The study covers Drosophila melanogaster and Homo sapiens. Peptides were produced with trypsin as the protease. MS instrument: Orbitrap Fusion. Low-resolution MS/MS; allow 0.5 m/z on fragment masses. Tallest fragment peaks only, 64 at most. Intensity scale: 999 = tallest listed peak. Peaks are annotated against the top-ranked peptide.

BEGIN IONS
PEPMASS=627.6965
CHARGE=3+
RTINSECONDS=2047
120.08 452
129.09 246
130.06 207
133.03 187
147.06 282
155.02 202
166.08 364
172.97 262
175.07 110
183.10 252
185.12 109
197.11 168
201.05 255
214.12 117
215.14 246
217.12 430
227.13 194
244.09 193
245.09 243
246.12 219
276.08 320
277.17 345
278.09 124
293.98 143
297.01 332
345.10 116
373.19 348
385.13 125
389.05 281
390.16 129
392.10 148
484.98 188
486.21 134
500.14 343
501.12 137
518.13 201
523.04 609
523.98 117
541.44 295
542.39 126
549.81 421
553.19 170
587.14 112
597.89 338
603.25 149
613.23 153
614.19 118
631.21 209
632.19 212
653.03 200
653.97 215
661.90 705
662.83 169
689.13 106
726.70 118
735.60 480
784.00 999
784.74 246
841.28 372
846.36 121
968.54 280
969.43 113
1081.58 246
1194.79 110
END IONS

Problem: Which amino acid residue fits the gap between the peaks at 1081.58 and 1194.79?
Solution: Difference 113.21, in line with leucine or isoleucine (L/I) (residue mass 113.08).

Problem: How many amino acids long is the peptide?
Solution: 16 amino acid residues.

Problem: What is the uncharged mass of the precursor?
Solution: M = (m/z − 1.00728) × 3 = 1880.068 Da.

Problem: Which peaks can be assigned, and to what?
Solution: immonium F at 120.08; y1-H2O at 129.09; y1 at 147.06; a2 at 172.97; b2-H2O at 183.10; b2 at 201.05; b3-H2O at 297.01; y8²⁺ at 484.98; y13³⁺ at 523.04; y9²⁺ at 541.44; y10²⁺ at 597.89; y11²⁺ at 661.90; y12²⁺ at 735.60; y13²⁺ at 784.00; y14²⁺ at 841.28; y8 at 968.54; y8 M+1 at 969.43; y9 at 1081.58; y10 at 1194.79

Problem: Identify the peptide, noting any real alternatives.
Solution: EANPFQILGLRPWLVK (very high, 99%)

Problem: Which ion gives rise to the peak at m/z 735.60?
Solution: The ion y12²⁺ accounts for m/z 735.60: the last 12 residues (FQILGLRPWLVK), charge 2+.

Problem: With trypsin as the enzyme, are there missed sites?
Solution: None present.

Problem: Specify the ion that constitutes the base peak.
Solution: The peak at m/z 784.00 comes from y13²⁺, that is, the last 13 residues (PFQILGLRPWLVK), charge 2+.

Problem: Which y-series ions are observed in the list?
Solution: y1, y8, y9, y10, y11, y12, y13 and y14.